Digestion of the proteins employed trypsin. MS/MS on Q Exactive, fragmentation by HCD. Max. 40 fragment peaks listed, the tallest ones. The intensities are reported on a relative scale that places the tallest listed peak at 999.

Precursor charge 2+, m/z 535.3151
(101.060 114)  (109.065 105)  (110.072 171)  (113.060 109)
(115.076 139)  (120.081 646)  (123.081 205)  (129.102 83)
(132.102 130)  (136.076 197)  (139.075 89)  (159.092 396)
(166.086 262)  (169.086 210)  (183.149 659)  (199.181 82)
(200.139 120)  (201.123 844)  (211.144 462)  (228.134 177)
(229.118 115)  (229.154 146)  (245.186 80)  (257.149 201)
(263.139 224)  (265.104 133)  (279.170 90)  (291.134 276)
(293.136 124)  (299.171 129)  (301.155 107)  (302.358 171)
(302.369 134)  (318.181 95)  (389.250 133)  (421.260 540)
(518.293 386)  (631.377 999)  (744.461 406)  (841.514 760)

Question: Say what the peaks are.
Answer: y3 (389.25), y4 (518.29), y5 (631.38), y6 (744.46), y7 (841.51), y7 2+ (421.26), b2 (229.12), a2 (201.12), internal LP-CO (183.15), internal LP (211.14)

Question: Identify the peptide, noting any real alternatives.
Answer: DLPLLEITR, probability 99%

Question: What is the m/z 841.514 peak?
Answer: The ion y7 accounts for m/z 841.514: the last 7 residues (PLLEITR), charge 1+.

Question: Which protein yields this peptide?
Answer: Zinc metalloproteinase (P21347), residues 231 to 239 (not unique: other genes encoding it, 6).

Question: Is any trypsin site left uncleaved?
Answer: No, none.

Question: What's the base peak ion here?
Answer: m/z 631.377 is identified as y5, representing the last 5 residues (LEITR), charge 1+.